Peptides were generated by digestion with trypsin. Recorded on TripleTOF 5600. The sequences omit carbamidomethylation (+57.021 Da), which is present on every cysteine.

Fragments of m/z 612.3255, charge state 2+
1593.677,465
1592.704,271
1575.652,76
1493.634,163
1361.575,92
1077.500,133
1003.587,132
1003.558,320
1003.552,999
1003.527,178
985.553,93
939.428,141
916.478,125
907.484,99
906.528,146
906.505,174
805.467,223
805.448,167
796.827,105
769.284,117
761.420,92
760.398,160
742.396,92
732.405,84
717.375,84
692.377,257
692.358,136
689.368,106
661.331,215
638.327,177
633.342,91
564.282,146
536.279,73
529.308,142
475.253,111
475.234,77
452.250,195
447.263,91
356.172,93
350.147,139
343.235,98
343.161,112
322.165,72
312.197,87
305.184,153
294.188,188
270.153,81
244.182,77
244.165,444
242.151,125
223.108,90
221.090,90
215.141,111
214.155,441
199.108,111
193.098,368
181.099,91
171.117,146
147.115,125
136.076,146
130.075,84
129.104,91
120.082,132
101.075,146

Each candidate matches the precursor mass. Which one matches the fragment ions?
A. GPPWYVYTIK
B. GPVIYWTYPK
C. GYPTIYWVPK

Answer: C
Matched b and y fragment ions: 2 for A, 2 for B and 9 for C.

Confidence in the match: firm, 99%
Annotated peaks: y2 244.165, a2 193.098, y8 1003.558, y5 692.377, y6 805.467, PTIYW internal 661.331, y7 906.505, PTIYWV internal 760.398, TIYW internal 564.282, immonium Y 136.076, y4 529.308, y1 147.115, YPTI internal 475.253, y3 343.235, y8-H2O 985.553, b2 221.090